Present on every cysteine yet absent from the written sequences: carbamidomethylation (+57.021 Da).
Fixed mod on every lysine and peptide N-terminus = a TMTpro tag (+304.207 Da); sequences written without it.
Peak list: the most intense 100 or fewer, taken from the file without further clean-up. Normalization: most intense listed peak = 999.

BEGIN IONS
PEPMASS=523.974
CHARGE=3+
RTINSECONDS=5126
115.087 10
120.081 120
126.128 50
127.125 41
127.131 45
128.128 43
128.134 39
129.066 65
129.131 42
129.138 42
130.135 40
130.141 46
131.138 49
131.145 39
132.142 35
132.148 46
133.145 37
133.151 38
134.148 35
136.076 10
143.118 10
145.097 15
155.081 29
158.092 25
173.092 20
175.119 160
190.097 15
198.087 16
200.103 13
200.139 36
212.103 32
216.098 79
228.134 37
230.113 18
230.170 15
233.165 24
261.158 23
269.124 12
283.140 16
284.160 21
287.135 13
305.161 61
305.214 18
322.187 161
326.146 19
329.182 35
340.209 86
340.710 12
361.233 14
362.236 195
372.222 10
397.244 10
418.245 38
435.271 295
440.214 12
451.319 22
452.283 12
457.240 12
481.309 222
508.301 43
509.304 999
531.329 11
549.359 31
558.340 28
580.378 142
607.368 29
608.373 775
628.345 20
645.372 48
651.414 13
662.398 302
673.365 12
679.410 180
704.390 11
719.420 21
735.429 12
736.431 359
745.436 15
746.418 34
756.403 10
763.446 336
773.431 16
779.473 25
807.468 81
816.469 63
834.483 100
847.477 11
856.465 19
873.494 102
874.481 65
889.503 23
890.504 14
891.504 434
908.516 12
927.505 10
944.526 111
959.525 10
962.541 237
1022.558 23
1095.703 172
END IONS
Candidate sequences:
1) GFVAGATNILFR	99%
Chemical formula: C67[13C]7H117N17[15N]2O18
Monoisotopic mass: 1568.9000 Da
Share of listed intensity explained: 90%
Residues whose order the peaks leave open: none
Peak annotations:
120.081	F immonium
126.128	tag reporter
127.125	tag reporter
127.131	tag reporter
128.128	tag reporter
128.134	tag reporter
129.066	int. AG
129.131	tag reporter
129.138	tag reporter
130.135	tag reporter
130.141	tag reporter
131.138	tag reporter
131.145	tag reporter
132.142	tag reporter
132.148	tag reporter
133.145	tag reporter
133.151	tag reporter
134.148	tag reporter
145.097	int. AT-CO
155.081	int. AT-H2O
158.092	y1-NH3
173.092	int. AT
175.119	y1
198.087	int. TN-H2O
200.103	int. AGA
200.139	int. NI-CO
212.103	int. GAT-H2O
216.098	int. TN
228.134	int. NI
230.113	int. GAT
233.165	int. LF-CO
261.158	int. LF
269.124	int. ATN-H2O
287.135	int. ATN
305.161	y2-NH3
305.214	cleaved tag
322.187	y2
329.182	int. TNI
362.236	b1
418.245	y3-NH3
435.271	y3
481.309	a2
509.304	b2
531.329	y4-NH3
580.378	a3
608.373	b3
645.372	y5-NH3
651.414	a4
662.398	y5
679.410	b4
736.431	b5
745.436	y6-H2O
746.418	y6-NH3
763.446	y6
779.473	a6
807.468	b6
816.469	y7-H2O
834.483	y7
873.494	y8-H2O
874.481	y8-NH3
891.504	y8
908.516	b7
944.526	y9-H2O
962.541	y9
1022.558	b8

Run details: The sample comes from Rattus norvegicus. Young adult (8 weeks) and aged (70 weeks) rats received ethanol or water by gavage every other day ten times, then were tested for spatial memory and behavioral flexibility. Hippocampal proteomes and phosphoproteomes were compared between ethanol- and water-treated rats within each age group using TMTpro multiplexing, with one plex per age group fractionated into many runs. Conditions of this sample: material: hippocampus; time: young adult (8 weeks old at start); tmt mix: ethanol gavage and water gavage rats; fraction: 21. The digest was prepared with trypsin. The instrument in this experiment was Q Exactive HF.